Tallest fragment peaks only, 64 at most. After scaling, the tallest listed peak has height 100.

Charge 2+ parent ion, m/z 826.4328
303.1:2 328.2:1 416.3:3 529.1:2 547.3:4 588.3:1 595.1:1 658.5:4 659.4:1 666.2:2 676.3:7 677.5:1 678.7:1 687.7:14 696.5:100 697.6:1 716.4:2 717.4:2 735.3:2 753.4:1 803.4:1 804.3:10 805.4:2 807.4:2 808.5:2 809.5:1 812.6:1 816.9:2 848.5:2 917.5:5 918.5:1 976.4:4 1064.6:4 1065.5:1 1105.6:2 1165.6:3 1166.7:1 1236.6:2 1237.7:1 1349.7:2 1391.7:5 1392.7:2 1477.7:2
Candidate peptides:
- FLPETFLQEMLQR: secure
Formula: C76H118N18O21S | Intensity explained: 89% | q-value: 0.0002 | From protein: Aspartate--tRNA(Asp/Asn) ligase (aspS, A0A1E7YMU7) | Protein's organism: Acidithiobacillus caldus
Fragment annotation: 416.3 is y3+; 547.3 is y4+; 676.3 is y5+; 804.3 is y6+; 917.5 is y7+; 1064.6 is y8+; 1165.6 is y9+; 1391.7 is y11+; 696.5 is y11++; 588.3 is b5+; 735.3 is b6+; 848.5 is b7+; 976.4 is b8+; 1105.6 is b9+; 1236.6 is b10+; 1349.7 is b11+; 1477.7 is b12+; 658.5 is y5-H2O+; 687.7 is y11-H2O++; 717.4 is b6-H2O+; 677.5 is y5+ M+1; 805.4 is y6+ M+1; 918.5 is y7+ M+1; 1065.5 is y8+ M+1; 1166.7 is y9+ M+1; 1237.7 is b10+ M+1; 1392.7 is y11+ M+1

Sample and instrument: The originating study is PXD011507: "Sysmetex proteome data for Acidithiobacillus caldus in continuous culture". The sample was sourced from Acidithiobacillus caldus. Sample conditions: strain: DSM 8584; genome: GCF_000175575.2; setting: axenic continuous culture, 38 °C; medium: Mackintosh basal salt medium with 5 mM potassium tetrathionate, pH 2.0. The enzyme used for digestion was trypsin. Fragment spectra were generated by CID and measured on LTQ Orbitrap Elite. Fragments were measured at unit resolution, so match them within 0.5 m/z.